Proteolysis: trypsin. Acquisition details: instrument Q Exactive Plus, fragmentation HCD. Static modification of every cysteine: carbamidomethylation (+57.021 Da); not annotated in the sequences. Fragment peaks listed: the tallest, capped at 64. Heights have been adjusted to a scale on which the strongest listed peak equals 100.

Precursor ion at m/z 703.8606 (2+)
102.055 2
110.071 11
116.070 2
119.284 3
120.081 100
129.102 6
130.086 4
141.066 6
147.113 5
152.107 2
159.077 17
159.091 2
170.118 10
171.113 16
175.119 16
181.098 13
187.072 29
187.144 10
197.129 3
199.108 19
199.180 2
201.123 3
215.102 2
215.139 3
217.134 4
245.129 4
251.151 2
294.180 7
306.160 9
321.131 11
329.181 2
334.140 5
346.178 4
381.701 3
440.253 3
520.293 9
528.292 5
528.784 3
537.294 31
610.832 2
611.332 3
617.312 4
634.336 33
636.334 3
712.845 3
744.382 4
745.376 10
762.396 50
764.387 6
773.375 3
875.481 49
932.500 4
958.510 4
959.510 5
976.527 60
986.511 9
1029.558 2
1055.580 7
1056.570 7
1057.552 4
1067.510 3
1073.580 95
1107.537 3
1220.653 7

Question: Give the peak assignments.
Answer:
immonium F: 120.081
y8: 1073.580
y7: 976.527
y5: 762.396
y6: 875.481
y4: 634.336
y8(2+): 537.294
b2: 187.072
internal PT: 199.108
a2: 159.077
y1: 175.119
internal PT-28: 171.113
internal PT-18: 181.098
internal TL-28: 187.144
y3: 520.293
y2: 306.160
y9: 1220.653
b3: 334.140
y8-18(2+): 528.292
internal FP-28: 217.134
y4-17: 617.312
y7-18: 958.510
internal K[hydroxyisobutyryl]M: 346.178
internal FP: 245.129
internal PTLQ: 440.253
y8-17(2+): 528.784
internal TL-18: 197.129
y9(2+) M+1: 611.332
y5(2+): 381.701
internal TL: 215.139
immonium E: 102.055
y9(2+): 610.832
internal NK[hydroxyisobutyryl]: 329.181

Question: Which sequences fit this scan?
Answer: GEFPTLQNK[hydroxyisobutyryl]MR, probability 90%

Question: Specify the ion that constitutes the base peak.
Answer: The peak at m/z 120.081 is the ion immonium F, which here means the immonium ion of phenylalanine.

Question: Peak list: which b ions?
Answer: b2 and b3.

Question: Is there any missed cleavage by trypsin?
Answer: It has none.